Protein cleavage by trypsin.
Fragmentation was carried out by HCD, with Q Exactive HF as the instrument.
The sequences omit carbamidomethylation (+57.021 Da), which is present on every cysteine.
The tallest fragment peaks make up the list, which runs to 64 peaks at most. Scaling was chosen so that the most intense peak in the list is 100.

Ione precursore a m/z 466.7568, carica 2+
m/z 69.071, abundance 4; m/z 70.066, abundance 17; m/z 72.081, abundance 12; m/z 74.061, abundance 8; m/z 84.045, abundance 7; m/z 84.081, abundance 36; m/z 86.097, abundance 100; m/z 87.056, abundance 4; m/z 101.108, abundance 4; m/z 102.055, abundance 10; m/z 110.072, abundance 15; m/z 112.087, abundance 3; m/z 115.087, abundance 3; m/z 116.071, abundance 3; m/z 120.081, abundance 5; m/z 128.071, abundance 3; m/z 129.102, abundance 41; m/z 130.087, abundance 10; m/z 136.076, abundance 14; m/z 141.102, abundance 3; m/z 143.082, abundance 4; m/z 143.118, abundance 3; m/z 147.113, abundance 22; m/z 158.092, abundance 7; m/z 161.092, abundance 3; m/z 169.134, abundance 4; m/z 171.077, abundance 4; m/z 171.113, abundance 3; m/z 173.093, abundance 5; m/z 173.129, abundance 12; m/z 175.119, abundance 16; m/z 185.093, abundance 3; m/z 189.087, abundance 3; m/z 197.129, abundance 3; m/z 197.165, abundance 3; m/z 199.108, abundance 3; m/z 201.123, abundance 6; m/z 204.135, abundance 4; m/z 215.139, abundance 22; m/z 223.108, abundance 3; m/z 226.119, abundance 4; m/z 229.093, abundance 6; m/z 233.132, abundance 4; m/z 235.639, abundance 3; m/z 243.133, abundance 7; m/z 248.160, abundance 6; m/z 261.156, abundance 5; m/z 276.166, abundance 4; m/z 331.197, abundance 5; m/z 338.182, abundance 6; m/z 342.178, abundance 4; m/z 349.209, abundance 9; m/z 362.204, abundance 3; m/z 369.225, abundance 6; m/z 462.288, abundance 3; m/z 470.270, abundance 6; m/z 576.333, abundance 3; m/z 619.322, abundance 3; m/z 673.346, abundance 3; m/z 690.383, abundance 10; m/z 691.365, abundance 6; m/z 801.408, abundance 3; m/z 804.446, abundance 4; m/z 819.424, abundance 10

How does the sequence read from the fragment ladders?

The precursor ion at m/z 466.7568 carries charge 2+, so its neutral mass is 931.499 Da.

From a start of water plus a proton (19.018), the y ions read from the C-terminal end:
y1 147.113: +128.095 = K
y2 248.160: +101.047 = T
y3 349.209: +101.049 = T
y4 462.288: +113.079 = L/I
y5 576.333: +114.045 = N
y6 690.383: +114.050 = N
y7 819.424: +129.041 = E
Remaining mass between the last y ion and MH+: 113.08 = L/I

With a calculated mass of 931.497 Da, IENNLTTK is the matched peptide. Telling L from I takes more than these masses.

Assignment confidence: confident
Assigned peaks:
74.061 immonium T
84.045 immonium E-H2O
84.081 immonium K-NH3
86.097 immonium L/I
87.056 immonium N
101.108 immonium K
102.055 immonium E
129.102 y(1)-H2O
130.087 y(1)-NH3
147.113 y(1)
215.139 a(2)
243.133 b(2)
248.160 y(2)
331.197 y(3)-H2O
342.178 int. NNL
349.209 y(3)
462.288 y(4)
576.333 y(5)
673.346 y(6)-NH3
690.383 y(6)
801.408 y(7)-H2O
819.424 y(7)